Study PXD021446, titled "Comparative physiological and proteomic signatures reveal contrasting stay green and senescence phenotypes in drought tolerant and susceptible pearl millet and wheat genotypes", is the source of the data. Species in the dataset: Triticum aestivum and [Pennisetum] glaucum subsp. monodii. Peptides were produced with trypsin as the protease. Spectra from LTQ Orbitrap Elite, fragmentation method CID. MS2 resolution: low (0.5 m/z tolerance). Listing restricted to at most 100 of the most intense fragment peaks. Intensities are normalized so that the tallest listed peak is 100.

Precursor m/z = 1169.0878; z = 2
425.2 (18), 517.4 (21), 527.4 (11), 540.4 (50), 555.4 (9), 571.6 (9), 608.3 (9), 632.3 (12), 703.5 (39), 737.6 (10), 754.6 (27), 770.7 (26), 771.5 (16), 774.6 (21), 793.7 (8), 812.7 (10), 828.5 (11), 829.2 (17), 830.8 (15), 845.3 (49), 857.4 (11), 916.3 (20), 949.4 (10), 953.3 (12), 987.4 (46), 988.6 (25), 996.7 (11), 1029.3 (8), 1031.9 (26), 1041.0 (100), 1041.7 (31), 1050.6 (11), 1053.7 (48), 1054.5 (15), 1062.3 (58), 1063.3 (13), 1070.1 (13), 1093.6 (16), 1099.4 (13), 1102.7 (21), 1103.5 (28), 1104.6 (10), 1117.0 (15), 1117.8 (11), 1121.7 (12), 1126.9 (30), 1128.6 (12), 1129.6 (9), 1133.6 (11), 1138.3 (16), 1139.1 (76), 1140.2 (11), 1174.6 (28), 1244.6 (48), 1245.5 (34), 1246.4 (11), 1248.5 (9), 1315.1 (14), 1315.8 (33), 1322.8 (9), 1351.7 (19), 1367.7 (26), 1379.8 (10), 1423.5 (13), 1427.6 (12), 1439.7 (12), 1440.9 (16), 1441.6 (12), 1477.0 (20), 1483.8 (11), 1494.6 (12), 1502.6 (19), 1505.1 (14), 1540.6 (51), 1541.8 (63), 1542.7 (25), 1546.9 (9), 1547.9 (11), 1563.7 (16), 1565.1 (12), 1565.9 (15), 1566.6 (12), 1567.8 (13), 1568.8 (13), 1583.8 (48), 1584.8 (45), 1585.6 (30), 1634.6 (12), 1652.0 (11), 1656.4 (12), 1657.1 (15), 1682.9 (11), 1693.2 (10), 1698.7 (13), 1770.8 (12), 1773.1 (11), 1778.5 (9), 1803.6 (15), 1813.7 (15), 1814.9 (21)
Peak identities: 517.4 (y5+), 632.3 (y6+), 703.5 (y7+), 774.6 (y8+), 845.3 (y9+), 916.3 (y10+), 987.4 (y11+), 1102.7 (y12+), 1244.6 (y14+), 1315.8 (y15+), 1583.8 (y17+), 1698.7 (y18+), 1813.7 (y19+), 1062.3 (y22++), 425.2 (b4+), 754.6 (b7+), 1093.6 (b10+), 1563.7 (b16+), 828.5 (y9-NH3+), 1546.9 (b16-NH3+), 1245.5 (y14+ isotope), 1584.8 (y17+ isotope), 1814.9 (y19+ isotope)
First choice: LTPLVDDPK[+43.0058]AAADAAAAADAEAAR
Match probability: 75%
Other contenders: anything else, 25%